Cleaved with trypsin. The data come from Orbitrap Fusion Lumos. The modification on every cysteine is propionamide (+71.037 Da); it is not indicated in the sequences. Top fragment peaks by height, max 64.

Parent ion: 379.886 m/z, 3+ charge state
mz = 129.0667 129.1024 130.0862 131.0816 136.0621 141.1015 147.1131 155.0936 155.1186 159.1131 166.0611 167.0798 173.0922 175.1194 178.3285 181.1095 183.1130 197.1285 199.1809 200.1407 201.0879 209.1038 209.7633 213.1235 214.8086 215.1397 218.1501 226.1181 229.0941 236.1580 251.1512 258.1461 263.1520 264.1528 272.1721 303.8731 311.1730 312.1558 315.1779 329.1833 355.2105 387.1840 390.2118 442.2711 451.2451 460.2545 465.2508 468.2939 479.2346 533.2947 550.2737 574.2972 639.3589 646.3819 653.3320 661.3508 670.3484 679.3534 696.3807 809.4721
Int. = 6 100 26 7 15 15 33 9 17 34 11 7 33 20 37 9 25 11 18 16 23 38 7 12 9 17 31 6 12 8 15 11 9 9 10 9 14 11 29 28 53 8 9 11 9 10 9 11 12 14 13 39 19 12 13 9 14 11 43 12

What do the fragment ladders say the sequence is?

The precursor at m/z 379.886, charge 3+, has a neutral mass of 1136.636 Da.

Beginning at water plus a proton (19.018), read the y ions from the C-terminus:
y1 147.1131: +128.0953 = K
y2 218.1501: +71.0370 = A
y3 355.2105: +137.0604 = H
y4 468.2939: +113.0834 = L/I
y6 639.3589: +171.0650 = a gap that may be G + N (this step gives no order)
y7 696.3807: +57.0218 = G
y8 809.4721: +113.0914 = L/I
Mass difference, last y ion to MH+: 328.17 = an unresolved gap

b ions: N-terminus first, starting mass one proton (1.007):
b2 200.1407: +199.1334 = a gap that may be A + K (this step gives no order)
b3 329.1833: +129.0426 = E
b4 442.2711: +113.0878 = L/I
b? 670.3484: +228.0773 = a gap that may be M + P, or N + N (this step gives no order)

Sequence with mass gaps: [gap 199.1334]ELG[gap 171.0650]LHAK. L stands for leucine or isoleucine, which have the same mass.

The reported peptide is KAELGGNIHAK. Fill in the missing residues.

199.1334 = KA (calculated 199.132)
171.0650 = GN (calculated 171.064)
Its calculated mass is 1136.630 Da, and the precursor gives 1136.636.

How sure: very high, 99%
Explained peaks:
147.1131: y1
218.1501: y2
355.2105: y3
468.2939: y4
639.3589: y6
696.3807: y7
809.4721: y8
200.1407: b2
329.1833: b3
442.2711: b4
670.3484: b7
129.1024: y1-H2O
130.0862: y1-NH3
679.3534: y7-NH3
183.1130: b2-NH3
311.1730: b3-H2O
312.1558: b3-NH3
213.1235: b4-NH3++
653.3320: b7-NH3
229.0941: int GGN